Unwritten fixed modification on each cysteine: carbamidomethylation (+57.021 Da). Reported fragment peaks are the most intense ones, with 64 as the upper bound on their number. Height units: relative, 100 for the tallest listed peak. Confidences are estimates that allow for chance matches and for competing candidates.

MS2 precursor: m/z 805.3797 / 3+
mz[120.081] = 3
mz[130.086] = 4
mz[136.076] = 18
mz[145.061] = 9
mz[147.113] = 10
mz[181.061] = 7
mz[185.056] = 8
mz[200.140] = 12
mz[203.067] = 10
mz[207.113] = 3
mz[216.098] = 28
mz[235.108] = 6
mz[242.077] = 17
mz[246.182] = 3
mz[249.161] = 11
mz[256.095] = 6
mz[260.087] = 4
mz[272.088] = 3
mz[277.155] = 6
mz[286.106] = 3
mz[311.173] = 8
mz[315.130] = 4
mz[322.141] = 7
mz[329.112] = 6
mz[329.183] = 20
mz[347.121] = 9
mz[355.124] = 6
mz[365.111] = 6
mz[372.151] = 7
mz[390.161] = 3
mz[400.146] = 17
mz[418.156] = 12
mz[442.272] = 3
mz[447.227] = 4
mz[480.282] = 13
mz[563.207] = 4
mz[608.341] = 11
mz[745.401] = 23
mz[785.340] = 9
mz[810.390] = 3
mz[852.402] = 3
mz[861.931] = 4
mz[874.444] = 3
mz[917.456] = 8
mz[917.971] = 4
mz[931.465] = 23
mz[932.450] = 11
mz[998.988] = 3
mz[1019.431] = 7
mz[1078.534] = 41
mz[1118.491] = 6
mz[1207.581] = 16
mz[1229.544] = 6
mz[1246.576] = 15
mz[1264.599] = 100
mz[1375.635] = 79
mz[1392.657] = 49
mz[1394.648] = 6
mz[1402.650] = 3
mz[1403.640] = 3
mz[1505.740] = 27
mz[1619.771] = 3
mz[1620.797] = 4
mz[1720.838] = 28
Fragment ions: 147.113 (y1 +K) | 246.182 (y2 +V) | 480.282 (y4 +SF) | 608.341 (y5 +Q) | 745.401 (y6 +H) | 874.444 (y7 +E) | 931.465 (y8 +G) | 1078.534 (y9 +F) | 1264.599 (y11 +GE) | 1392.657 (y12 +Q) | 1505.740 (y13 +I) | 1619.771 (y14 +N) | 810.390 (y14^2+) | 1720.838 (y15 +T) | 917.456 (y16^2+ +L) | 998.988 (y17^2+ +Y) | 145.061 (b2 +GS) | 260.087 (b3 +D) | 347.121 (b4 +S) | 418.156 (b5 +A) | 130.086 (y1-NH3) | 1246.576 (y11-H2O) | 1375.635 (y12-NH3) | 852.402 (y15-NH3^2+) | 242.077 (b3-H2O) | 329.112 (b4-H2O) | 400.146 (b5-H2O) | 563.207 (b6-H2O) | 390.161 (a5) | 185.056 (internal SD-H2O) | 203.067 (internal SD) | 207.113 (internal AY-CO) | 216.098 (internal TN) | 235.108 (internal AY) | 249.161 (internal YL-CO) | 277.155 (internal YL) | 311.173 (internal LTN-H2O) | 315.130 (internal QGE) | 322.141 (internal SAY) | 329.183 (internal LTN) | 120.081 (imm F) | 136.076 (imm Y)
First choice: GSDSAYLTNIQGEFGEHQSFVK
Reliability: very high, 99%
Mods: none | Molecular formula: C106H156N28O37 | Precursor error: -0.6 ppm | Intensity explained: 83% | Bond coverage: 18 of 21 | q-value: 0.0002 | From protein: LOW QUALITY PROTEIN: myosin-I heavy chain-like (LOC113506694, A0A7E5WYR6) | Location: 460-481 | Species: Trichoplusia ni | Order not fixed by the main ion series: G1-S2, G12-E13, S19-F20

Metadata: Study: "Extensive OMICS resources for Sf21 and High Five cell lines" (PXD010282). The study's record names Spodoptera frugiperda and Trichoplusia ni. Sample conditions: strain: High Five; material: cells; extract: tryptic peptides, high pH reversed-phase prefractionated; method: MaxQuant Andromeda peak list, HCD FTMS. Peptides were produced with trypsin as the protease. Processing: isotope clusters collapsed and converted to charge 1; other peaks left as measured.